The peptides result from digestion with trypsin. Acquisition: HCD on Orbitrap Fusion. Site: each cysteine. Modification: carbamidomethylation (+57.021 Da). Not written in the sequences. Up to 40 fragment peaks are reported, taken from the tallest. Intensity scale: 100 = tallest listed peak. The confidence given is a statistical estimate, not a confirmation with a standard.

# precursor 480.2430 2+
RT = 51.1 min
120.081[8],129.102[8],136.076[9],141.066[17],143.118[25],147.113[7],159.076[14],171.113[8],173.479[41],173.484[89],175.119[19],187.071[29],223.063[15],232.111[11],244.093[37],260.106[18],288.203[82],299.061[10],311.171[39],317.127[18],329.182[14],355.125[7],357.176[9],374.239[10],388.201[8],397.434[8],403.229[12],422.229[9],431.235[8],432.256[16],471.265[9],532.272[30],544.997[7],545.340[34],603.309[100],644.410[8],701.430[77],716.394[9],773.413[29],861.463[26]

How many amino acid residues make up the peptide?
Length: 9 residues.

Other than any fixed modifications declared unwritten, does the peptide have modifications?
No modification to report.

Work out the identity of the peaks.
y5 603.309
y2 288.203
b3 244.093
y4 532.272
b2 187.071
y7 773.413
y1 175.119
a2 159.076
a4 329.182
y3 403.229
b4 357.176
y6 716.394

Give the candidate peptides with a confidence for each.
ADGLAEDLR (very strong, 99%)
Further peaks fit a co-eluting peptide: VCGVLAVSR [z=2] - b2 260.106, b3 317.127, y4 432.256, y5 545.340, y6 644.410, y7 701.430, y8 861.463